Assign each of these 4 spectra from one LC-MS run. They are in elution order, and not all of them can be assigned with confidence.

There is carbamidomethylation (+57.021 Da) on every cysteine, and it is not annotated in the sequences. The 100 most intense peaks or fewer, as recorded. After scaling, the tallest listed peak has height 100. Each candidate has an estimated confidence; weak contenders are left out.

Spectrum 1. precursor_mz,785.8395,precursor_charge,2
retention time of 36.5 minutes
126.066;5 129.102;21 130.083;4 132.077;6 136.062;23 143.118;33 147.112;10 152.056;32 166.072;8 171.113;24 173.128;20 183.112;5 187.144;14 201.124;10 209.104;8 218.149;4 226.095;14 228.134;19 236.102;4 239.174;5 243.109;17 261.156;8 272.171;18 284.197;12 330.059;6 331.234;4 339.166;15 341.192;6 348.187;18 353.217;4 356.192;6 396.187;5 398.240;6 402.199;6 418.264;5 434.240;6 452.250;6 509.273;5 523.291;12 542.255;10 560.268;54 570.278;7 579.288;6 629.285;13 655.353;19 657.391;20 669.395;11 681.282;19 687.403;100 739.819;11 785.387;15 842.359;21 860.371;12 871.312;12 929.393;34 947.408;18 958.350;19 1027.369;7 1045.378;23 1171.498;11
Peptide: GILNQSSGSS[Phospho]PDSNK, probability 0.95
Ion assignments:
y1 +K: 147.112
y2 +N: 261.156
y3 +S: 348.187
y5 +PD: 560.268
y8 +GSS[Phospho]: 871.312
y9 +S: 958.350
y10 +S: 1045.378
b2 +GI: 171.113
b3 +L: 284.197
b4 +N: 398.240
y1-H2O: 129.102
y5-H2O: 542.255
y6-H3PO4: 629.285
y9-H3PO4: 860.371
y10-H3PO4: 947.408
y10-H2O: 1027.369
b5-NH3: 509.273
a2: 143.118
int LNQ: 356.192

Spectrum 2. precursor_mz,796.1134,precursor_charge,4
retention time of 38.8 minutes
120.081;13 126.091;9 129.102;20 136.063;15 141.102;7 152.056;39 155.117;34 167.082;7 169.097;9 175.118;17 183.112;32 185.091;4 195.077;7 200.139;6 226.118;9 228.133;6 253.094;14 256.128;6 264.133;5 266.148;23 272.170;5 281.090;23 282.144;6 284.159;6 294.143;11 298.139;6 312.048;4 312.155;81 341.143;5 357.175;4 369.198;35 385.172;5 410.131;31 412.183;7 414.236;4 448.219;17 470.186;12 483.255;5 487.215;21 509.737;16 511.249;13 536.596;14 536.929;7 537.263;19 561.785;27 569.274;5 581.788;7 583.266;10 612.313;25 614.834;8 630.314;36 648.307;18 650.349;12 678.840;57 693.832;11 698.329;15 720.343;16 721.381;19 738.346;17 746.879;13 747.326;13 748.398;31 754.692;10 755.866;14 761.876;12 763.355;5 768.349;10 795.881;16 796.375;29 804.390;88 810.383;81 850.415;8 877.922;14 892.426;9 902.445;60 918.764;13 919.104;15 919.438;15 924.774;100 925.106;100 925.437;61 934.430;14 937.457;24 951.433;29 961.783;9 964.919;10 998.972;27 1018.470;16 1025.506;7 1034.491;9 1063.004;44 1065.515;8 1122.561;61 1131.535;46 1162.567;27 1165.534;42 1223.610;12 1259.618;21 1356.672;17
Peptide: S[Phospho]LEPAENVHGAGGGAFPASQTPSKPASADGHR with an M+1 precursor, probability 0.85
Ion assignments:
y1 +R: 175.118
y3 +GH: 369.198
y8: 810.383
y10 +SK: 1025.506
y11 +P: 1122.561
y11++: 561.785
y12 +T: 1223.610
y12++: 612.313
b2 +S[Phospho]L: 281.090
b3 +E: 410.131
b2-H3PO4: 183.112
b3-H3PO4: 312.155
a2: 253.094
int PAS: 256.128
int EPA: 298.139
int PAEN: 412.183
int TPSK: 414.236
int PAENV: 511.249
int PAENVH: 648.307
immonium F: 120.081

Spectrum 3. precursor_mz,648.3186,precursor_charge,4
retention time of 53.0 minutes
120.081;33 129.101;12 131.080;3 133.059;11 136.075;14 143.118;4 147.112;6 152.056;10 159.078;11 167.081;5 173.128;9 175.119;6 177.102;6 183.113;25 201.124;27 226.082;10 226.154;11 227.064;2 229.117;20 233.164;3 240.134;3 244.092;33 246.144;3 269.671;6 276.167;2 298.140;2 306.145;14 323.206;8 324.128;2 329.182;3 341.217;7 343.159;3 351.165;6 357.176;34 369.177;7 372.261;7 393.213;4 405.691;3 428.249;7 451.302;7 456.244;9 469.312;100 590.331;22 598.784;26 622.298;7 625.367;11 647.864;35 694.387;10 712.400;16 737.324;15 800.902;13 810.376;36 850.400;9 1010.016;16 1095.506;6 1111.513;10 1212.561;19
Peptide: LDQVTGFLGEHGQLDGLSSS[Phospho]PPKK, probability 0.85
Ion assignments:
y1 +K: 147.112
y3 +PK: 372.261
y4 +P: 469.312
y7 +SSS[Phospho]: 810.376
y7++: 405.691
y10 +DGL: 1095.506
b2 +LD: 229.117
b3 +Q: 357.176
b4 +V: 456.244
y1-H2O: 129.101
y4-H2O: 451.302
y5-H3PO4++: 269.671
y6-H3PO4: 625.367
y7-H3PO4: 712.400
a2: 201.124
a3: 329.182
a4: 428.249
int PK: 226.154
int DQ: 244.092
int TGF: 306.145
int PPK: 323.206
int GEH: 324.128
int DQV: 343.159
immonium F: 120.081

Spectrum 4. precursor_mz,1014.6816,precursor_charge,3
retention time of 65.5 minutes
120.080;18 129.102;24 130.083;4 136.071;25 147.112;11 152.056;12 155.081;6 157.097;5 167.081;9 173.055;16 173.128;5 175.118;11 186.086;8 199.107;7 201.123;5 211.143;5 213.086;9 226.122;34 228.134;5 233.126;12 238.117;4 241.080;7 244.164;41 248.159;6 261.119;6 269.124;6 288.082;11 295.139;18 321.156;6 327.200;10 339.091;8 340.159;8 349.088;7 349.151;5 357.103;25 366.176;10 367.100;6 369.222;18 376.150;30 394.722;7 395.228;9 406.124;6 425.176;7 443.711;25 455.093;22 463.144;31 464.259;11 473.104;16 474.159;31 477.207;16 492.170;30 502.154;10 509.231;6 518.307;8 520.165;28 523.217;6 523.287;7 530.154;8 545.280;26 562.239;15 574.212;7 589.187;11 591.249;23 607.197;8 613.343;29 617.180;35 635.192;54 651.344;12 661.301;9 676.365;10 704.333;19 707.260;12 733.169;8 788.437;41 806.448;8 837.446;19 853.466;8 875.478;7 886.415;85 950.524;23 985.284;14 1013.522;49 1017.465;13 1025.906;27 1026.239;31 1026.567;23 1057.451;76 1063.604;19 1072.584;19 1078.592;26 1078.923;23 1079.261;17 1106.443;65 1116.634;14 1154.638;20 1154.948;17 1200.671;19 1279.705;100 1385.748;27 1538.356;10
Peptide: DGDS[Phospho]YDPYDFS[Phospho]DTEEEMPQVHT[Phospho]PK, probability 0.50; else DGDS[Phospho]YDPY[Phospho]DFSDTEEEMPQVHT[Phospho]PK, probability 0.40; else DGDS[Phospho]YDPYDFSDT[Phospho]EEEMPQVHT[Phospho]PK, probability 0.05
The peaks do not settle the modification site.
Ion assignments for the leading candidate:
y1 +K: 147.112
y2 +P: 244.164
y3 +T[Phospho]: 425.176
y4 +H: 562.239
y5 +V: 661.301
y7 +PQ: 886.415
y7++: 443.711
y8++ +M: 509.231
b2 +DG: 173.055
b3 +D: 288.082
b6 +S[Phospho]YD: 733.169
y1-H2O: 129.102
y3-H3PO4: 327.200
y4-H3PO4: 464.259
y7-H3PO4: 788.437
y7-H3PO4++: 394.722
y12-H3PO4++: 704.333
y18-H3PO4++: 1106.443
b4-H3PO4: 357.103
b5-H3PO4: 520.165
b6-H3PO4: 635.192
int YDP: 376.150
int PYDF: 523.217
immonium F: 120.080

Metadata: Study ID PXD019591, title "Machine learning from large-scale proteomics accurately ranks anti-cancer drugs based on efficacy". The sample comes from Homo sapiens. Sample details: material: cancer cell line. The proteins were cleaved with trypsin. Source instrument: Q Exactive Plus.